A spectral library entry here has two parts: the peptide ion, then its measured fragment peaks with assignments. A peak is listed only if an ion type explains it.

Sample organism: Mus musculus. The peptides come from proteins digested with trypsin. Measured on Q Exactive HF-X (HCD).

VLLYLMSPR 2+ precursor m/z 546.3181
86.097/100 = immonium L/I
136.076/20 = immonium Y
175.120/12 = y1
185.165/97 = a2
213.160/90 = b2
249.160/24 = internal LY-CO
255.146/14 = y2-NH3
272.172/7 = y2
277.155/17 = internal LY
326.244/16 = b3
342.177/6 = y3-NH3
359.204/15 = y3
390.239/7 = internal LLY
490.244/33 = y4
603.328/47 = y5
766.391/60 = y6
879.475/55 = y7
992.560/6 = y8
ID confidence: firm, 99%